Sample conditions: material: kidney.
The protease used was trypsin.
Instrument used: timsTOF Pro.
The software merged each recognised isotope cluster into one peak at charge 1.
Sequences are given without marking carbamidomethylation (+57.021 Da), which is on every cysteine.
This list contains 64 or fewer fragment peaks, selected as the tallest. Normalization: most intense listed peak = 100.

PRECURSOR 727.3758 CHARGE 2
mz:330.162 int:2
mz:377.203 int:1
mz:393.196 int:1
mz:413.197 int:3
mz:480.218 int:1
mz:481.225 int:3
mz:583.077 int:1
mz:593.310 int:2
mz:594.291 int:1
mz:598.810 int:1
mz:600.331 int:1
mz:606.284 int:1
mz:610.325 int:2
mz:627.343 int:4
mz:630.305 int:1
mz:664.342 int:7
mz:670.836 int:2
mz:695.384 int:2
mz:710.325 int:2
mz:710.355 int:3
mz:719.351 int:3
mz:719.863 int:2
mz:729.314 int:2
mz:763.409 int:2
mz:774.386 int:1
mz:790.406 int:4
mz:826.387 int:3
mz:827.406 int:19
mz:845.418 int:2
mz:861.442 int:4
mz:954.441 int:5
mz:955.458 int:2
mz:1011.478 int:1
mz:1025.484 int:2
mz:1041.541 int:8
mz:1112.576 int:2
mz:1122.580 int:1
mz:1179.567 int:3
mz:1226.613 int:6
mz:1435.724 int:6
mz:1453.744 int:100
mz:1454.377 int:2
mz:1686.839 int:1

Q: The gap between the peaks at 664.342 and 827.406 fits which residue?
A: Taking the difference yields 163.064, in agreement with tyrosine (Y), residue mass 163.063.

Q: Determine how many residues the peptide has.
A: Length: 12 residues.

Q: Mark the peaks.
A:
ion	m/z
y(3)	393.196
y(4)	480.218
y(5)	593.310
y(6)	664.342
y(7)	827.406
y(8)	1041.541
y(9)	1112.576
y(10)	1226.613
y(11)²⁺	670.836
b(5)	627.343
b(6)	790.406
b(7)	861.442
y(7)-CH4SO	763.409
b(5)-NH3	610.325
parent	1453.744

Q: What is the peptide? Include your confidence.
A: LNNAK[+86.0368]YAISM[+15.9949]AR (fairly confident)

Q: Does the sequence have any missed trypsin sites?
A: There are none.

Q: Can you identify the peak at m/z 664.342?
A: At m/z 664.342: y(6), corresponding to the last 6 residues (AISMAR), charge 1+.

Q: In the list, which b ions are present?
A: b5, b6 and b7.

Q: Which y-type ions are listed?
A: y3, y4, y5, y6, y7, y8, y9, y10 and y11.